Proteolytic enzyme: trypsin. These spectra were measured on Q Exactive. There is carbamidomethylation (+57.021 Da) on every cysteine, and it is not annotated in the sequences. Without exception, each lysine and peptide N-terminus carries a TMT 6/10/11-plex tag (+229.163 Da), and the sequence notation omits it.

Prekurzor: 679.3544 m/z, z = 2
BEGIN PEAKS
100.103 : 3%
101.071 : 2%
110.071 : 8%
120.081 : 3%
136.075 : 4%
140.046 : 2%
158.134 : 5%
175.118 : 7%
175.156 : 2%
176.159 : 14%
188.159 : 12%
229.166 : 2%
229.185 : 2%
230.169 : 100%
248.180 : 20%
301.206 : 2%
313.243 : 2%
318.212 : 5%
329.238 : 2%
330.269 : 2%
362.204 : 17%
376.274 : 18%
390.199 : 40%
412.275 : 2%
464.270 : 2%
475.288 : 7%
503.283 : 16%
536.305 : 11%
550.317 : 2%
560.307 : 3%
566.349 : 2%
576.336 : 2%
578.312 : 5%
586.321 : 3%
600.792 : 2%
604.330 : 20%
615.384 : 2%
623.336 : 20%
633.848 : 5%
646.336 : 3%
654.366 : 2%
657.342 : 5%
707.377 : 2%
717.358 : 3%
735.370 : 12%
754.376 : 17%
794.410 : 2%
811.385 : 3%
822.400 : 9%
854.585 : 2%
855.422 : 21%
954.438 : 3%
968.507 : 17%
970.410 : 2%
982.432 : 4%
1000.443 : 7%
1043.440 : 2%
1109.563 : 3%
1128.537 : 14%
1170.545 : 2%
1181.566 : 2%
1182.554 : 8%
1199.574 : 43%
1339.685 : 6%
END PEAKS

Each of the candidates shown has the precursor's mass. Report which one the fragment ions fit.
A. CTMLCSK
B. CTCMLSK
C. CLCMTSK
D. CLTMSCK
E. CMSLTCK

Best fit: D
For the b and y ions, the match counts are 6 for A, 4 for B, 6 for C, 12 for D and 6 for E.

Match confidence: 99%
Marked peaks: whole tag 230.17 | a1 362.20 | y1 376.27 | b1 390.20 | a2 475.29 | b2 503.28 | y2 536.31 | a3 576.34 | b3-H2O 586.32 | b3 604.33 | y3 623.34 | a4 707.38 | b4-H2O 717.36 | b4 735.37 | y4 754.38 | a5 794.41 | b5 822.40 | y5 855.42 | a6 954.44 | y6 968.51 | b6 982.43